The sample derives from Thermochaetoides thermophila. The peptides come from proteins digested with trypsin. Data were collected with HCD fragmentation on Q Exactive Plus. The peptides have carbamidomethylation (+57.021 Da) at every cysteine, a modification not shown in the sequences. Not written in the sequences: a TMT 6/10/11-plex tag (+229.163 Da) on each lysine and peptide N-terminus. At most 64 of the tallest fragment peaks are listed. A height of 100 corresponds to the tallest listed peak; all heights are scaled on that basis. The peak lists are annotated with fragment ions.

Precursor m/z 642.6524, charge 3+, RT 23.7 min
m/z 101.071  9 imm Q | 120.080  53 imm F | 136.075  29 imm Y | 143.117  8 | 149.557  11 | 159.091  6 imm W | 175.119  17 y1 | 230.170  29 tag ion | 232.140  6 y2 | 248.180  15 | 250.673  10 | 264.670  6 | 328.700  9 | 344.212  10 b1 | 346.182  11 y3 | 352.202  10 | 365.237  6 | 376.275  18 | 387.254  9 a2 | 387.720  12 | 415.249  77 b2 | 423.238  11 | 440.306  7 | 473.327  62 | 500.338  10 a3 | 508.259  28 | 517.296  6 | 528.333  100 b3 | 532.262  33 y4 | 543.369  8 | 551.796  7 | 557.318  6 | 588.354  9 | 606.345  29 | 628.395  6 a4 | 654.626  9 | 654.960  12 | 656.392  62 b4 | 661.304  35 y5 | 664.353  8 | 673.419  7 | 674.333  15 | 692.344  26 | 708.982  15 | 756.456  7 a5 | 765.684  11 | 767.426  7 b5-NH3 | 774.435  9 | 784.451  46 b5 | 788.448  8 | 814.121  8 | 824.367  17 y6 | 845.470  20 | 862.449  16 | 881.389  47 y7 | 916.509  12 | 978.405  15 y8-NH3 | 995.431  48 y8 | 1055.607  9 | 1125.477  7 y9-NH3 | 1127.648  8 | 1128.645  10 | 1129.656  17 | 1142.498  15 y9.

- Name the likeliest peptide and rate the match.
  {"NAIQQFNGYEWNGR": "secure, 99%"}

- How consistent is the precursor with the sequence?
  Compared with the calculated m/z (642.6534), the error amounts to -1.5 ppm.

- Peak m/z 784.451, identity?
  The ion b5 accounts for m/z 784.451: the first 5 residues (NAIQQ), charge 1+.

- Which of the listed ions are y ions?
  y1, y2, y3, y4, y5, y6, y7, y8 and y9.